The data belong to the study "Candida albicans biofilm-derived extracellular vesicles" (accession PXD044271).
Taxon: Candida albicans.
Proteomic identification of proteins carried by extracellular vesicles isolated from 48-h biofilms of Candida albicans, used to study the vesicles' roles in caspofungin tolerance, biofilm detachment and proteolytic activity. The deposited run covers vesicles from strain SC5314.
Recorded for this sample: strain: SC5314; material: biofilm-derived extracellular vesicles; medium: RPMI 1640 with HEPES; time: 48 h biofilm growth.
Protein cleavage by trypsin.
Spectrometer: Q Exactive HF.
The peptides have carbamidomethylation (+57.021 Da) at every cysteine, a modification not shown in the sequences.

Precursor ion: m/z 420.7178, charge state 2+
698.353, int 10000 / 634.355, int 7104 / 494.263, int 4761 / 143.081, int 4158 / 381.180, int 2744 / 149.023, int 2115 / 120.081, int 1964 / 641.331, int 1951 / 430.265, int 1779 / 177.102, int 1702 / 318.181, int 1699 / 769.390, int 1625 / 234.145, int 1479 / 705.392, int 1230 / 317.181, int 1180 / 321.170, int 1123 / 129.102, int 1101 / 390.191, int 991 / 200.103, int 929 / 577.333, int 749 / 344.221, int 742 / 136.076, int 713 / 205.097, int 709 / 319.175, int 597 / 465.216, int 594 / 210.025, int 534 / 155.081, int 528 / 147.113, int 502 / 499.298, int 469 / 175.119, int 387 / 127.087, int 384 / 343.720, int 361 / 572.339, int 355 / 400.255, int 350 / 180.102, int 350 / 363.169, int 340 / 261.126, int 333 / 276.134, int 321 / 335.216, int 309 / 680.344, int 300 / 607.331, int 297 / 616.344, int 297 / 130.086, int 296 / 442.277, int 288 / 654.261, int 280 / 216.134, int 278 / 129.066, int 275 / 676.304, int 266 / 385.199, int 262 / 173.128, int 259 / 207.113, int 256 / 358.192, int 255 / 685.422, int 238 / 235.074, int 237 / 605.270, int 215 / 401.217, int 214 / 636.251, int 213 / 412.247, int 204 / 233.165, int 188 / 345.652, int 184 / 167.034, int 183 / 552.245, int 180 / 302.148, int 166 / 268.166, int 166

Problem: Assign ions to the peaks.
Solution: 147.113 y1, 234.145 y2, 381.180 y3, 494.263 y4, 641.331 y5, 321.170 y5^2+, 698.353 y6, 769.390 y7, 385.199 y7^2+, 143.081 b2, 200.103 b3, 129.102 y1-H2O, 130.086 y1-NH3, 216.134 y2-H2O, 317.181 y3-CH4SO, 363.169 y3-H2O, 430.265 y4-CH4SO, 577.333 y5-CH4SO, 634.355 y6-CH4SO, 680.344 y6-H2O, 705.392 y7-CH4SO, 676.304 b7-H2O, 129.066 internal-AG, 177.102 internal-GF-CO, 205.097 internal-GF, 235.074 internal-M(+15.99)S, 261.126 internal-LM(+15.99), 276.134 internal-AGF, 318.181 internal-GFL, 465.216 internal-GFLM(+15.99), 120.081 imm. F

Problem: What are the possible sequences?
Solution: AAGFLM(+15.99)SK
Assignment confidence: 0.99